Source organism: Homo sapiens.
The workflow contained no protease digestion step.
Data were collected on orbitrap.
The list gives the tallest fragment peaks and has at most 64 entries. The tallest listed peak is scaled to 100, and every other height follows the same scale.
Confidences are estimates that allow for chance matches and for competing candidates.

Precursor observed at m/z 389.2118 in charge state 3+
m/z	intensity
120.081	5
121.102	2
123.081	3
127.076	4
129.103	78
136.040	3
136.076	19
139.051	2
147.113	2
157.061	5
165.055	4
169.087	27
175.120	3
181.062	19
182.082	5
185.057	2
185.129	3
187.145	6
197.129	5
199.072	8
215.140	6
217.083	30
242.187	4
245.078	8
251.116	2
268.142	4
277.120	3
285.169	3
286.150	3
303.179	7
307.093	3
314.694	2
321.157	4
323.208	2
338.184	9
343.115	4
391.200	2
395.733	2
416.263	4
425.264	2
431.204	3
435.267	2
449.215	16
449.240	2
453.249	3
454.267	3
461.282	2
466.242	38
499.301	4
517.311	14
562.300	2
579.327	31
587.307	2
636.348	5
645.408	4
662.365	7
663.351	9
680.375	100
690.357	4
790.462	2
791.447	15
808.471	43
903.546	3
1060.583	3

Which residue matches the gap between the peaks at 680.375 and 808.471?
The observed gap, 128.096, agrees with the residue mass of lysine (K), 128.095.

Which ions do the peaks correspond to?
182.082 is y1 +Y, 338.184 is y2 +R, 466.242 is y3 +Q, 579.327 is y4 +L, 680.375 is y5 +T, 808.471 is y6 +K, 461.282 is y7^2+ +I, 245.078 is b2 +DE, 587.307 is b5 +IKT, 321.157 is y2-NH3, 449.215 is y3-NH3, 562.300 is y4-NH3, 662.365 is y5-H2O, 663.351 is y5-NH3, 790.462 is y6-H2O, 791.447 is y6-NH3, 395.733 is y6-H2O^2+, 903.546 is y7-H2O, 217.083 is a2, 187.145 is internal TL-CO, 197.129 is internal TL-H2O, 215.140 is internal TL, 242.187 is internal IK, 285.169 is internal QR, 499.301 is internal TLQR, 136.076 is immonium Y

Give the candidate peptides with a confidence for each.
DEIKTLQRY, probability 99%